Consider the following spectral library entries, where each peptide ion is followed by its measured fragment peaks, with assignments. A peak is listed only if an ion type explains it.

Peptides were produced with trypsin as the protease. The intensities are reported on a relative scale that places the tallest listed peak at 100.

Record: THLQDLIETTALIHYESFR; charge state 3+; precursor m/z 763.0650
	110.071: 57 [immonium H]
	120.081: 56 [immonium F]
	136.075: 73 [immonium Y]
	239.112: 100 [b_2]
	242.149: 24 [internal LQ]
	352.198: 34 [b_3]
	357.177: 37 [internal LQD]
	701.325: 65 [y_5]
	708.369: 32 [b_6]
	821.461: 29 [b_7]
	838.385: 43 [y_6]
	951.472: 74 [y_7]
	1064.551: 41 [y_8]
	1135.593: 40 [y_9]
	1236.641: 30 [y_10]
	1337.690: 35 [y_11]
	1466.724: 39 [y_12]
Probability: 0.99

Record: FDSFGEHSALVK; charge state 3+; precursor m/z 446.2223
	110.071: 9 [immonium H]
	120.080: 100 [immonium F]
	235.108: 8 [a_2]
	409.221: 2 [internal HSAL]
	517.336: 4 [y_5]
	595.285: 6 [y_11++]
	654.395: 3 [y_6]
	840.457: 12 [y_8]
	987.524: 4 [y_9]
	1074.553: 3 [y_10]
Probability: 0.99

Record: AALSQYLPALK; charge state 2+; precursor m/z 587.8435
	115.086: 18 [a_2]
	129.101: 19 [y_1-H2O]
	130.084: 7 [y_1-NH3]
	136.076: 9 [immonium Y]
	143.083: 25 [b_2]
	147.113: 11 [y_1]
	169.097: 10 [internal PA]
	185.128: 7 [internal AL]
	211.143: 10 [internal LP]
	256.166: 13 [b_3]
	260.197: 12 [y_2]
	282.181: 14 [internal LPA]
	379.161: 13 [internal SQY]
	428.287: 100 [y_4]
	492.243: 8 [internal LSQY]
	704.434: 46 [y_6]
	815.470: 14 [y_7-NH3]
	832.494: 21 [y_7]
	902.500: 6 [y_8-NH3]
	919.525: 68 [y_8]
	1032.608: 13 [y_9]
Probability: 0.99

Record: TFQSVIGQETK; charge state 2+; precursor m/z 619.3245
	101.071: 38 [immonium Q]
	102.055: 26 [immonium E]
	120.081: 43 [immonium F]
	221.129: 100 [a_2]
	249.127: 24 [b_2]
	562.285: 56 [y_5]
	675.368: 60 [y_6]
	774.439: 23 [y_7]
	861.469: 65 [y_8]
	971.519: 23 [y_9-H2O]
	972.503: 34 [y_9-NH3]
	989.524: 31 [y_9]
Probability: 0.99